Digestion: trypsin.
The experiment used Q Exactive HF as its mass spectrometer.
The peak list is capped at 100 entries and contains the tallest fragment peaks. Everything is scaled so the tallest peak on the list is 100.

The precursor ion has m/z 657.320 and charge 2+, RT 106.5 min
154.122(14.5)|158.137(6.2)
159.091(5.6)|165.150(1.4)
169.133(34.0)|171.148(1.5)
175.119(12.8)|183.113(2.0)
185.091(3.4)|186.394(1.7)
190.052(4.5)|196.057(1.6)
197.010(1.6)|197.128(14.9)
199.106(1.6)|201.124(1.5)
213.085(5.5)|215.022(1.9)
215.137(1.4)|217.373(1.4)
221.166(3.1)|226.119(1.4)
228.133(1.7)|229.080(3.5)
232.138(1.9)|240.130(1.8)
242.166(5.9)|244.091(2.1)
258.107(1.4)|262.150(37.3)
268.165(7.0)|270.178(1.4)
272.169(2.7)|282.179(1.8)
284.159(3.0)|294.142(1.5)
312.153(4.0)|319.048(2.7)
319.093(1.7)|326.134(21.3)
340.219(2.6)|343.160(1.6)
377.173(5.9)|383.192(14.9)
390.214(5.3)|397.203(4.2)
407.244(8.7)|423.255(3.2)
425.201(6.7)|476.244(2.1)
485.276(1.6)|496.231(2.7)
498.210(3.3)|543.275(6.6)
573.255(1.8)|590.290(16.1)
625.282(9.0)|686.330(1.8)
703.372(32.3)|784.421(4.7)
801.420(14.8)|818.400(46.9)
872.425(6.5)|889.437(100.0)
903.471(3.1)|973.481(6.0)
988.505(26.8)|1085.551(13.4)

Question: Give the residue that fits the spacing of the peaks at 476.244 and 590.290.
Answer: They sit 114.046 apart, and that matches asparagine (N) (residue mass 114.043).

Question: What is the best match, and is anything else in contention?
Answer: (+42.01)-ADPVADINVDSR - 99%

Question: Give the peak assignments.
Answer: 169.133 int(PV-CO); 175.119 y1; 185.091 int(DP-CO); 197.128 int(PV); 213.085 int(DP); 228.133 int(IN); 229.080 b2; 262.150 y2; 268.165 int(PVA); 312.153 int(DPV); 326.134 b3; 343.160 int(DIN); 377.173 y3; 383.192 int(DPVA); 425.201 b4; 476.244 y4; 543.275 y10^2; 573.255 y5-NH3; 590.290 y5; 703.372 y6; 818.400 y7; 889.437 y8; 988.505 y9; 1085.551 y10

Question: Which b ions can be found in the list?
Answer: b2, b3 and b4.

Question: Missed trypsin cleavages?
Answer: It has none.